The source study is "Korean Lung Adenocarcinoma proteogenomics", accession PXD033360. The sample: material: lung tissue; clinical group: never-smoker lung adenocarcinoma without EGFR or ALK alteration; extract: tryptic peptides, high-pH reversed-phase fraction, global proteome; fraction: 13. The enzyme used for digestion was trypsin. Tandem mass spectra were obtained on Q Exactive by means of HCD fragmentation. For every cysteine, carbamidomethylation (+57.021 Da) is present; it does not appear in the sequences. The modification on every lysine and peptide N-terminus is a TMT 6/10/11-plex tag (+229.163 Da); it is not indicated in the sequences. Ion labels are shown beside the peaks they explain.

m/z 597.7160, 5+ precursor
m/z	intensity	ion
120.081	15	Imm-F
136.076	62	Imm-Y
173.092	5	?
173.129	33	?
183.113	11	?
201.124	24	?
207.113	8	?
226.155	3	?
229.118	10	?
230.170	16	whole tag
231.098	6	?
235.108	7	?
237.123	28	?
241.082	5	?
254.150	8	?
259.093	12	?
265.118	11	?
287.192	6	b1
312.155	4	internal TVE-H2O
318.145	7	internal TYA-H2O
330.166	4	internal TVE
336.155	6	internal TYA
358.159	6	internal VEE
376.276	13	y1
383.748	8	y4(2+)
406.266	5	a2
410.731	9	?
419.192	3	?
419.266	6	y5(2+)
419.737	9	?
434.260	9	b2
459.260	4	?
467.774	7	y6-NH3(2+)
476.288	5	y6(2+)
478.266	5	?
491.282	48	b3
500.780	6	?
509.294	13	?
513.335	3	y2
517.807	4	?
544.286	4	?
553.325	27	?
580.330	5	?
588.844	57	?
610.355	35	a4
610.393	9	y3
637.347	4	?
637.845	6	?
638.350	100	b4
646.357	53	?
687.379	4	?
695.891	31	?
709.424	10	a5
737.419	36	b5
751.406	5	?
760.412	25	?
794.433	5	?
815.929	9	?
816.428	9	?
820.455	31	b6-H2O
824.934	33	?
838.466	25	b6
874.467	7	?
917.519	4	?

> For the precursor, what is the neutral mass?
The value is 2983.544 Da, the product of (m/z − 1.00728) and 5.

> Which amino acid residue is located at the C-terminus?
Lysine [K].

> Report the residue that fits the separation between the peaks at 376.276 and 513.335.
The separation is 137.059, consistent with histidine (H) at residue mass 137.059.

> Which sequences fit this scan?
GFGFVTYATVEEVDAAM[Oxidation]NARPHK
P(correct): 90%